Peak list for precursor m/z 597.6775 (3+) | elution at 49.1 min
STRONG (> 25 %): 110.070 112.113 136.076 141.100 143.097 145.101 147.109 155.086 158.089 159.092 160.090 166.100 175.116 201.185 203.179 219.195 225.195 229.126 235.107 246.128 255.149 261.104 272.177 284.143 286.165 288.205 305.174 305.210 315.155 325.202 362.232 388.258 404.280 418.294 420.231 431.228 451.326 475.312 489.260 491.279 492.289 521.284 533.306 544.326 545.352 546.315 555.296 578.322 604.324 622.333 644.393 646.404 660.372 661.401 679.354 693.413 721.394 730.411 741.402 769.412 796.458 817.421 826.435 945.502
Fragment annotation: y1 +R at 175.116; y2 +P at 272.177; y4 +PW at 555.296; y6 +LQ at 796.458; b2 +(itraq8)-SE at 521.284; b3 +T at 622.333; b4 +F at 769.412; y2-NH3 at 255.149; b3-H2O at 604.324; a4 at 741.402; W immonium at 159.092; tag ion at 305.210
Plausible peptides:
1. (itraq8)-SETFLLLQPWPR (confidence 99%)
PTMs: an iTRAQ 8-plex tag on the N-terminus; Elemental formula: C78[13C]7H131N20[15N]O21; Share of listed intensity explained: 23%; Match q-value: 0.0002; Protein match: Transmembrane protein 132A (TMEM132A, A0ABI8AMZ6); Taxon: Felis catus; Measured neutral mass: 1790.011 Da; Order not shown by the fragments: S1-E2, L7-Q8, P9-W10

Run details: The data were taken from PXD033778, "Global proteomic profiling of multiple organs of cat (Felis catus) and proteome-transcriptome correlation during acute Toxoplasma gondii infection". The material is from Felis catus. Sample conditions: time: 7 days post-infection. Cleaved with trypsin. MS/MS acquired on TripleTOF 5600.